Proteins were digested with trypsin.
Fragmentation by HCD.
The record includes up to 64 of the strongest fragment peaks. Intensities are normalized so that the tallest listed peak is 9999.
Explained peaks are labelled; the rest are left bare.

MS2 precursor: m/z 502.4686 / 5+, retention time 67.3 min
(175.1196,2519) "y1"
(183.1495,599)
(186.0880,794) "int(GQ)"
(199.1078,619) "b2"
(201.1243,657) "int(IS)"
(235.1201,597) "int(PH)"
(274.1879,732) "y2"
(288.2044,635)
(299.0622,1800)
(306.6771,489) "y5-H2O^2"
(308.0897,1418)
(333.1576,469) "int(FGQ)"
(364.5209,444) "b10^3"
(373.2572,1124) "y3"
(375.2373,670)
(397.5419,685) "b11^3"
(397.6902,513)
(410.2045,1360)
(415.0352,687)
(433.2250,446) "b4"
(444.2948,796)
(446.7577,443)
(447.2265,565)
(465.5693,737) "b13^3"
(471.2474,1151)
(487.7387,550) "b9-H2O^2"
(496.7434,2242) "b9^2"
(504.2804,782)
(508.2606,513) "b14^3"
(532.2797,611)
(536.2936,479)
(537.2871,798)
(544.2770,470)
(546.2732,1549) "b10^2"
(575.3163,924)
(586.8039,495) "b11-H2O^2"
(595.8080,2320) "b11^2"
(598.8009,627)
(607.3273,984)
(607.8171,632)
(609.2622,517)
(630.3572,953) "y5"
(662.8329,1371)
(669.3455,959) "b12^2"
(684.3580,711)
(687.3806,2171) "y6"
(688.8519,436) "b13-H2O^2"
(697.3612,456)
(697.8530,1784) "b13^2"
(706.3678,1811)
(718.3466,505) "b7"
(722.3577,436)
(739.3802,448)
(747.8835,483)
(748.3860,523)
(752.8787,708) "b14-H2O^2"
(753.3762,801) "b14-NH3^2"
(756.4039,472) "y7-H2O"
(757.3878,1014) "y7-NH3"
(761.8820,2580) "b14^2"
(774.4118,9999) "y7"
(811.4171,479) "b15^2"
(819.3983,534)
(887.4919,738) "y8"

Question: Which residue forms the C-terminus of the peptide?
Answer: Arginine, R.

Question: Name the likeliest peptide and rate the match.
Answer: {"PTPHLDGHHVVFGQVISGQEVVR": "almost certain, 99%"}

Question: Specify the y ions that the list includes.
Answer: y1, y2, y3, y5, y6, y7 and y8.

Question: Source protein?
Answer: Peptidyl-prolyl cis-trans isomerase G (PPIG, Q13427), residues 130 to 152.